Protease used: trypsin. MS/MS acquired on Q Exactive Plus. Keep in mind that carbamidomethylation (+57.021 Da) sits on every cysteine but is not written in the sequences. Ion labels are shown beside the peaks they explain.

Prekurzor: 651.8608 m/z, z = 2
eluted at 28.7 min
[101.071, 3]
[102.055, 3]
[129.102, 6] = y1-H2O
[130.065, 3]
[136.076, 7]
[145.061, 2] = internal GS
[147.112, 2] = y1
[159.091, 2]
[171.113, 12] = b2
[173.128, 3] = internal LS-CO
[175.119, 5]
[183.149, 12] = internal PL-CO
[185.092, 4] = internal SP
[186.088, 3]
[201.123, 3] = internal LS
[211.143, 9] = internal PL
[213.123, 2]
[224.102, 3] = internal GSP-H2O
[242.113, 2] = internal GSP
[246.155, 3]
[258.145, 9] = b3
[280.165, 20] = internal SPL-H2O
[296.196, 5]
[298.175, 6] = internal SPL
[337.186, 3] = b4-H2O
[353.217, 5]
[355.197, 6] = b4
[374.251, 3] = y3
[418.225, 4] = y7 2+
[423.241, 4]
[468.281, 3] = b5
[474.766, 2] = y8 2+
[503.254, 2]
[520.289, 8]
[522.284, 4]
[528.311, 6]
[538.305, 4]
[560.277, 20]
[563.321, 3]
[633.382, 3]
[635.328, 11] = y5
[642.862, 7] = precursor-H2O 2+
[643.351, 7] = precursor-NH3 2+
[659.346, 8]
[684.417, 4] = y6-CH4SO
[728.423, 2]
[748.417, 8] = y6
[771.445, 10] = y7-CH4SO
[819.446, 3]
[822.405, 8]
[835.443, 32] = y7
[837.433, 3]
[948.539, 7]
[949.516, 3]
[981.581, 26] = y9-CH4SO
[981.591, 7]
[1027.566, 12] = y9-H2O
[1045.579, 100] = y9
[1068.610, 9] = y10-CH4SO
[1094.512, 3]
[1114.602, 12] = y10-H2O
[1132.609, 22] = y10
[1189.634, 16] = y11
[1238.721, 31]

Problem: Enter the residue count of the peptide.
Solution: 12 residues long.

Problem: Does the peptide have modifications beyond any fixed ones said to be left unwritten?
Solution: Yes, it bears oxidation on M9.

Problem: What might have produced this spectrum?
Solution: LGSPLSLNM[Oxidation]ARK [0.99]

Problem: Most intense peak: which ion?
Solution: The ion observed at m/z 1045.579 is y9. It represents the last 9 residues (PLSLNMARK), charge 1+.

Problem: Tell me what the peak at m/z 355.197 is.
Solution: At m/z 355.197 the ion is b4, which denotes the first 4 residues (LGSP), charge 1+.

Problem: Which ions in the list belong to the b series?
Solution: b2, b3, b4 and b5.